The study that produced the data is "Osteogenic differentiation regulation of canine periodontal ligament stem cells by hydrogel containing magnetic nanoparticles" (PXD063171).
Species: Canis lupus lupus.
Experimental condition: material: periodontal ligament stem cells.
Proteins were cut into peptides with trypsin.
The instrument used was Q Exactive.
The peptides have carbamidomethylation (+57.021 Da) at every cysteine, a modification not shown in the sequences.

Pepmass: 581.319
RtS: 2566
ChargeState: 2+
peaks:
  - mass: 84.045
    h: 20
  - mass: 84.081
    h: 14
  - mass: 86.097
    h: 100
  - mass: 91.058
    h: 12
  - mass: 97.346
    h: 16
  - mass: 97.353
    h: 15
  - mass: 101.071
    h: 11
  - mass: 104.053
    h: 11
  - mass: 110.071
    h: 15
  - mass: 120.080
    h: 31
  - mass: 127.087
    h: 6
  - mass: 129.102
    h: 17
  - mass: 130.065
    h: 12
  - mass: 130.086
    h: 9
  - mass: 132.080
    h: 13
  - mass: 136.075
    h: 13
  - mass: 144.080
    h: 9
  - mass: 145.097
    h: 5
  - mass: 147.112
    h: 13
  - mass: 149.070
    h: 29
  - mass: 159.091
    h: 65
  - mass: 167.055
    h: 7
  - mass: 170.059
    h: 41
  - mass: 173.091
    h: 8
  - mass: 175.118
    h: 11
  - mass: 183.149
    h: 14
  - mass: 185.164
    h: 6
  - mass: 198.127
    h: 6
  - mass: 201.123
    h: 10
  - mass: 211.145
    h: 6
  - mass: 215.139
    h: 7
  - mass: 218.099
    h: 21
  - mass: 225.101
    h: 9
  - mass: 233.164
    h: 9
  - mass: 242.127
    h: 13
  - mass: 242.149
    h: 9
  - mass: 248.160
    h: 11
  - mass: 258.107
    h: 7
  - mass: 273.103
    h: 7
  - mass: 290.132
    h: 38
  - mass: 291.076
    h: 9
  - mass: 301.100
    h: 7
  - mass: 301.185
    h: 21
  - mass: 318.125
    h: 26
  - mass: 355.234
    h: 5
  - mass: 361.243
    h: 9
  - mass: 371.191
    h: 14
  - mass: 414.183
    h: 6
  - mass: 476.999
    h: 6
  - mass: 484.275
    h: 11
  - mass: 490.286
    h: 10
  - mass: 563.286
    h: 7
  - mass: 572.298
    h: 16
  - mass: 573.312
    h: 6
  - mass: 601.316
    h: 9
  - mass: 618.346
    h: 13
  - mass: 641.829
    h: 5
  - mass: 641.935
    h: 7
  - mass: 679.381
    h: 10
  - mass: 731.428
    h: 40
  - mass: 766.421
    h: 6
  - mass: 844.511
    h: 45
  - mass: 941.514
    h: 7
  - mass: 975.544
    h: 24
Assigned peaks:
mz,ion
84.045,imm(E-H2O)
84.081,imm(K-NH3)
86.097,imm(L/I)
101.071,imm(Q)
104.053,imm(M)
129.102,y1-H2O+
130.086,y1-NH3+
147.112,y1+
159.091,imm(W)
215.139,internal LT
242.149,internal IQ
248.160,y2+
258.107,internal QE
290.132,a2+
318.125,b2+
355.234,internal IIQ
361.243,y3+
371.191,internal IQE
484.275,internal IIQE
490.286,y4+
601.316,y5-NH3+
618.346,y5+
731.428,y6+
844.511,y7+
975.544,y8+
Peptide: WMIIQELTK
Posterior probability: 0.99
Competing matches: none
PTMs: none
Calculated mass: 1160.6264 Da
Intensity explained: 54%
Bonds covered: 8 of 8
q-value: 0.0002
Order not shown by the fragments: none